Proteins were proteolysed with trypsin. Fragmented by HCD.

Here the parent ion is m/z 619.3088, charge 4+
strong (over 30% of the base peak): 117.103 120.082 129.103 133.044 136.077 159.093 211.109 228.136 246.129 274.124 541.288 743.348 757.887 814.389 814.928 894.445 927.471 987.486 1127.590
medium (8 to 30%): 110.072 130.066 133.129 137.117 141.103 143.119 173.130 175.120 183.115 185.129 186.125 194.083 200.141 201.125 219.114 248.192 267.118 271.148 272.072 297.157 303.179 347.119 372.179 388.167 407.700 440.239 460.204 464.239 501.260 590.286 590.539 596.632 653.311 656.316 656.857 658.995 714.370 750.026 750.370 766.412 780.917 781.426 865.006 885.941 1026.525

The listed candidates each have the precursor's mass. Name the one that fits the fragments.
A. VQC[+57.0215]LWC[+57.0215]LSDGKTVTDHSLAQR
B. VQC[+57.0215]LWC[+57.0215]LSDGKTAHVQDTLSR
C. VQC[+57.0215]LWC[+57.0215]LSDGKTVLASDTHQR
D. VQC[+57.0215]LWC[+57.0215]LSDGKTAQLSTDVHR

C fits best. b and y ions matched in the spectrum: 14 for A, 11 for B, 21 for C and 11 for D.

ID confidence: confident, 99%
Fragment annotation: 110.072 is imm. H, 133.044 is imm. C(cam), 159.093 is imm. W, 173.130 is int. LS-CO, 175.120 is y(1), 183.115 is int. LS-H2O, 185.129 is int. LA, 186.125 is int. GK, 200.141 is a(2), 201.125 is int. LS, 211.109 is b(2)-NH3, 228.136 is b(2), 246.129 is int. C[+57.0215]L-CO, 271.148 is y(4)^2, 274.124 is int. C[+57.0215]L, 303.179 is y(2), 347.119 is int. WC[+57.0215], 372.179 is y(6)^2, 388.167 is b(3), 407.700 is y(7)^2, 440.239 is y(3), 460.204 is int. C[+57.0215]LW, 464.239 is y(8)^2, 541.288 is y(4), 596.632 is y(16)^3, 656.316 is y(5), 656.857 is y(12)^2, 714.370 is y(13)^2, 743.348 is y(6), 757.887 is y(14)^2, 814.389 is y(7), 885.941 is y(16)-NH3^2, 894.445 is y(16)^2, 927.471 is y(8), 987.486 is y(17)^2, 1127.590 is y(10)